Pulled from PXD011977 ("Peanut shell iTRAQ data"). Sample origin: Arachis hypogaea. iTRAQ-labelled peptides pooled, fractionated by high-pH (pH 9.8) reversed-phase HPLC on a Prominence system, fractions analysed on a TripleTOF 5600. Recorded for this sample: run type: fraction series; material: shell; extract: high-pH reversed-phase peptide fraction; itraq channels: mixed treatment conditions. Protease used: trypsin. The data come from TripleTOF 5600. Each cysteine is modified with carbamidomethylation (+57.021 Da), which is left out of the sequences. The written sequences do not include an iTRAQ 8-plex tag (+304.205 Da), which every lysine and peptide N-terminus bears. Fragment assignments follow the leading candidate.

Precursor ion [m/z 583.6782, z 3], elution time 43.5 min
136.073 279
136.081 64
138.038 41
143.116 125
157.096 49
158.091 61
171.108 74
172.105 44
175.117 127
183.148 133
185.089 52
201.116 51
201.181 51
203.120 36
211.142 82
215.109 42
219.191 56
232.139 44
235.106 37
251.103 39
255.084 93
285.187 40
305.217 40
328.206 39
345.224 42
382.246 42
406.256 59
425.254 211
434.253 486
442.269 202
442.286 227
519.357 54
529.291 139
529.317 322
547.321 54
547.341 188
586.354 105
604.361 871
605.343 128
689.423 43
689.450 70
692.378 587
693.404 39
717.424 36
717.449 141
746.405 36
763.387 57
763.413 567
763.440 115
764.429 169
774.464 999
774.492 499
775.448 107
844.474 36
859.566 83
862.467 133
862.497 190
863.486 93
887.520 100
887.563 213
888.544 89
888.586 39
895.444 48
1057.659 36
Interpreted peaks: 136.073 = immonium Y; 158.091 = y(1)-NH3; 175.117 = y(1); 183.148 = internal PL-CO; 211.142 = internal PL; 232.139 = y(2); 235.106 = internal AY; 251.103 = internal YS; 345.224 = y(3); 406.256 = a(1); 425.254 = y(4)-NH3; 434.253 = b(1); 442.269 = y(4); 529.317 = y(5); 547.341 = b(2); 586.354 = b(3)-H2O; 604.361 = b(3); 689.450 = a(4); 692.378 = y(6); 717.449 = b(4); 763.413 = y(7); 774.464 = b(5); 844.474 = y(8)-H2O; 862.467 = y(8); 887.563 = b(6); 1057.659 = b(8)
Call: ELGIGIVAYSPLGR
P(correct): 99%
PTMs: only the fixed ones
Elemental formula: C73[13C]7H133N20[15N]O22
Calculated mass: 1748.0139 Da
Bond coverage: 13 of 13
Observed mass: 1748.013 Da
Stretches of unproven order: none